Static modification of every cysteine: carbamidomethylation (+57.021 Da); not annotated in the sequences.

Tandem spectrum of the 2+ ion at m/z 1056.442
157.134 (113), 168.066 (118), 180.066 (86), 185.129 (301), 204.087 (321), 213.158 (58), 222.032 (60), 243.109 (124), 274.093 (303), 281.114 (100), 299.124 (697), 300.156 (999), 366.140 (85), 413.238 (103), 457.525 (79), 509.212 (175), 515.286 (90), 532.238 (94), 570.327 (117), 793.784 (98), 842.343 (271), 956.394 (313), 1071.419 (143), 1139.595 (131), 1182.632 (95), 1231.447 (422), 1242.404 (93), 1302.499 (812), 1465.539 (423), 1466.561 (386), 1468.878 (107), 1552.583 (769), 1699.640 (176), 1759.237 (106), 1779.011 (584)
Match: ALDLFSYACDNGFESSCR
Confidence: 99%
PTMs: only the fixed ones | Chemical formula: C89H130N24O32S2 | Intensity explained: 60% | Cleavages seen: 11 of 17 | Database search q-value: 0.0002 | Neutral mass: 2110.869 Da
Assigned peaks: b_3 = 300.156; y_11 = 1302.499; y_13 = 1552.583; y_12 = 1465.539; y_10 = 1231.447; y_12 isotope = 1466.561; y_8 = 956.394; b_2 = 185.129; y_7 = 842.343; y_14 = 1699.640; y_4 = 509.212; y_9 = 1071.419; a_2 = 157.134; b_4 = 413.238

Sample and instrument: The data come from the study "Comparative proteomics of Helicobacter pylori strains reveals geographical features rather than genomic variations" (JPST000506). Bacterial cell lysates digested with trypsin, with phosphopeptide analysis; LC-MS/MS on Q Exactive and TripleTOF 5600 instruments. Recorded for this sample: organism: Helicobacter pylori. Digested with trypsin.